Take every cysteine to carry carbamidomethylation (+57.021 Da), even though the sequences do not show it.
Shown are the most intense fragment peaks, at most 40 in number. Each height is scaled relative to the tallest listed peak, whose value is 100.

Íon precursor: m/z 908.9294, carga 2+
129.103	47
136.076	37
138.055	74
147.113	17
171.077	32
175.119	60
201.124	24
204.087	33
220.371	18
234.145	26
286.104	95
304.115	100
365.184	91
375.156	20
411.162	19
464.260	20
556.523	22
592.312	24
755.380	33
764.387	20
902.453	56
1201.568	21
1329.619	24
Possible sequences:
- STDLAQNNAFYQVMSK (high)
Mods: none
Calculated mass: 1815.8461 Da
Precursor mass error: -1.0 ppm
Share of listed intensity explained: 68%
Backbone bonds with an ion: 10 of 15
Neutral mass: 1815.844 Da
Order taken from the database: S1-D3, L4-A5, N7-A9
Identified fragments: 304.12 -> b3+, 286.10 -> b3-H2O+, 365.18 -> y3+, 902.45 -> y7+, 129.10 -> y1-H2O+, 136.08 -> imm. Y, 755.38 -> y6+, 171.08 -> b2-H2O+, 234.15 -> y2+, 1329.62 -> y11+, 592.31 -> y5+, 1201.57 -> y10+, 464.26 -> y4+, 147.11 -> y1+

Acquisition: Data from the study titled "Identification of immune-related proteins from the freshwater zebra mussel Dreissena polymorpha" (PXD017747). The material is from Dreissena polymorpha. The protein sample was treated with trypsin for digestion. MS used: Q Exactive HF.